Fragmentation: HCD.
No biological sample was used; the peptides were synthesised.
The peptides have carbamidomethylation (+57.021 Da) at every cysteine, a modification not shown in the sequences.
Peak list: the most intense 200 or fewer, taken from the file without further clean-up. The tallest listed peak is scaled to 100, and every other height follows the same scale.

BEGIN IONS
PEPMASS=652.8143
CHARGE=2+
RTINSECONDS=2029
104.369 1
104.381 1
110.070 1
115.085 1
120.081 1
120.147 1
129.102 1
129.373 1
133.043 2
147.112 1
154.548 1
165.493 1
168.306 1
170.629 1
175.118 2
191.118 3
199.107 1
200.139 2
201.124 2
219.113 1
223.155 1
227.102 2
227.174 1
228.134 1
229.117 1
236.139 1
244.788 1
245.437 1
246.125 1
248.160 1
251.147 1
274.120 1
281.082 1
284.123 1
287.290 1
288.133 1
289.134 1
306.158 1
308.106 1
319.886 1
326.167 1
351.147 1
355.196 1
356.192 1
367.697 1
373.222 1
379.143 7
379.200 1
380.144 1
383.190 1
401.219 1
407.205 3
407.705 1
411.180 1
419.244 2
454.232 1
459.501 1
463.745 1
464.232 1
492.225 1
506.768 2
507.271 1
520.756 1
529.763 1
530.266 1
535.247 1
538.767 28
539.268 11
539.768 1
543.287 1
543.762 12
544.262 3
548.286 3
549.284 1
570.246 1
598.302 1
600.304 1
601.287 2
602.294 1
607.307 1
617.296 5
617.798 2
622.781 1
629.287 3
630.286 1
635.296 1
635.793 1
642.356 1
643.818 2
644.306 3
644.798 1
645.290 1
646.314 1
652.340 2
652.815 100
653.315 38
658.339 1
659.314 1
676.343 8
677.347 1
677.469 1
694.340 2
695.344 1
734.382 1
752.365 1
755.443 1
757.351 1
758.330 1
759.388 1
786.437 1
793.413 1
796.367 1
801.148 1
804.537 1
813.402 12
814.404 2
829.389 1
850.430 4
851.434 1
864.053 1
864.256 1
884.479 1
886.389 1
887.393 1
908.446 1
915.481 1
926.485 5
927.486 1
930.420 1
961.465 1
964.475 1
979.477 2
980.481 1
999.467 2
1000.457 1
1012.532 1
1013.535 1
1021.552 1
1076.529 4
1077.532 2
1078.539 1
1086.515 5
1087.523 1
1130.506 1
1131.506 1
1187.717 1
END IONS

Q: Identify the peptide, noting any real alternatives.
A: AFCLHQEIMR
Match confidence: 0.99

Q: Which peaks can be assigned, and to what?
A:
110.070	immonium H
120.081	immonium F
133.043	immonium C(cam)
175.118	y1+
191.118	a2+
219.113	b2+
246.125	internal-CL-CO
274.120	internal-CL
306.158	y2+
308.106	internal-FC
351.147	a3+
379.143	b3+
380.144	b3+ iso1
407.205	y6++
407.705	y6++ iso1
411.180	internal-CLH
419.244	y3+
463.745	y7++
464.232	a4+
492.225	b4+
535.247	y8-NH3++
543.762	y8++
544.262	y8++ iso1
548.286	y4+
601.287	a5+
602.294	a5+ iso1
617.296	y9++
617.798	y9++ iso1
629.287	b5+
630.286	b5+ iso1
644.306	parent-NH3++
652.815	parent++
653.315	parent++ iso1
658.339	y5-H2O+
659.314	y5-NH3+
676.343	y5+
677.347	y5+ iso1
757.351	b6+
796.367	y6-NH3+
813.402	y6+
814.404	y6+ iso1
886.389	b7+
887.393	b7+ iso1
926.485	y7+
927.486	y7+ iso1
999.467	b8+
1086.515	y8+
1087.523	y8+ iso1
1130.506	b9+
1131.506	b9+ iso1

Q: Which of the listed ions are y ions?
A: y1, y2, y3, y4, y5, y6, y7, y8 and y9.

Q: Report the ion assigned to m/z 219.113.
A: The ion b2+ accounts for m/z 219.113: the first 2 residues (AF), charge 1+.